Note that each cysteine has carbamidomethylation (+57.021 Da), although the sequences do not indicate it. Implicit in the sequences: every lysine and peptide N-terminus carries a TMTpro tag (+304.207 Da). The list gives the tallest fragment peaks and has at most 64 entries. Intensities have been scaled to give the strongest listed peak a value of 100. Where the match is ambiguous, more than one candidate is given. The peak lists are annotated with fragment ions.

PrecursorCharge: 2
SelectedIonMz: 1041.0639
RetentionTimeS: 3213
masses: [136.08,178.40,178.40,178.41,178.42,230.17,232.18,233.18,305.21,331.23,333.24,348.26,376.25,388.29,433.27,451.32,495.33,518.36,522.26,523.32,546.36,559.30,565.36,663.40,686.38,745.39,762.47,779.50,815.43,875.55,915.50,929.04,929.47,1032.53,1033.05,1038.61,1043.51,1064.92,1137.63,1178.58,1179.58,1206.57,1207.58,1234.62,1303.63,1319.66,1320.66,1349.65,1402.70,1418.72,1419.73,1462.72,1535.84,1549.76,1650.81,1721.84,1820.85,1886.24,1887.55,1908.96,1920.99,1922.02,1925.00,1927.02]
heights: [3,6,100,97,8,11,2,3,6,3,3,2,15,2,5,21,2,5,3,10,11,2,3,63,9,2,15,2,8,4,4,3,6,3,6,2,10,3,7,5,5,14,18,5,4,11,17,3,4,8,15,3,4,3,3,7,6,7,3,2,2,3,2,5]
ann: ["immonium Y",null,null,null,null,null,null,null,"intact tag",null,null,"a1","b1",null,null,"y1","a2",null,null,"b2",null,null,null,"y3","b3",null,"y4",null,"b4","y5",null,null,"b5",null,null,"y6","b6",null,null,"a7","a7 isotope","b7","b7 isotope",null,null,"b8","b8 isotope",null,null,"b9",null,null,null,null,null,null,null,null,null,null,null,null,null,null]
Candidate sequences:
- AFYENNYIVPDK (prob. 0.99)
Chemical formula: C85[13C]14H147N17[15N]4O27 | Intensity explained: 40% | Bond coverage: 10 of 11 | Protein match: DNA polymerase alpha catalytic subunit (POLA1, P09884) | Residues: 795-806 | Organism: Homo sapiens | Specificity: one end was not made by the enzyme

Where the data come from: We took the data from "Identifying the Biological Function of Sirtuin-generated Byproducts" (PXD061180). Sampled organism(s): Homo sapiens. Experimental condition: strain: HCT116; material: cell lysate; extract: soluble fraction after 48-58 °C heat gradient; multiplexed treatments: water control, O-acetyl-ADP-ribose, ADP-ribose, nicotinamide, NAD, AMP (1 mM each). The digest was prepared with trypsin. Fragmentation: HCD; instrument: Orbitrap Fusion Lumos.